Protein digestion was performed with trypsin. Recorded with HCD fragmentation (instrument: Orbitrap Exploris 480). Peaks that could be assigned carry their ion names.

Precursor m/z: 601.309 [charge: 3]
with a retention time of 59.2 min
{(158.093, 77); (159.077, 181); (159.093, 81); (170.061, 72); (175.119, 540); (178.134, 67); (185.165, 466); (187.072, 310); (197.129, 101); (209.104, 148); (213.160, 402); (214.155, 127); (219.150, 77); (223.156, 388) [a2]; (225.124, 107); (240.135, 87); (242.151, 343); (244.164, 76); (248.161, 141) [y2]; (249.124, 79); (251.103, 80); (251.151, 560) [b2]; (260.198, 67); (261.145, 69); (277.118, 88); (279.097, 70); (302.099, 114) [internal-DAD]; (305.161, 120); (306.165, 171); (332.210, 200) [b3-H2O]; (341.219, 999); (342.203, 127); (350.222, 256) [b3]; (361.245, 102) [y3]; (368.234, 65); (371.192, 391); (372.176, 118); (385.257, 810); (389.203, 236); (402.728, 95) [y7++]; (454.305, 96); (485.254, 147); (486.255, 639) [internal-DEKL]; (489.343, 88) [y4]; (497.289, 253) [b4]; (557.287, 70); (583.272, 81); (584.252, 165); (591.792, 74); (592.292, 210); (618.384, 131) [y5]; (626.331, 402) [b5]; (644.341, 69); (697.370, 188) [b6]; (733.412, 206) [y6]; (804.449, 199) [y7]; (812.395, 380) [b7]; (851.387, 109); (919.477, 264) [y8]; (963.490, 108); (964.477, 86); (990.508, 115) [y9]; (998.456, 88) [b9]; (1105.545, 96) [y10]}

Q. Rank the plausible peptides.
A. HLVFEADADADEKLTK
Posterior probability: 0.90

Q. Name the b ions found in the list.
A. b2, b3, b4, b5, b6, b7 and b9.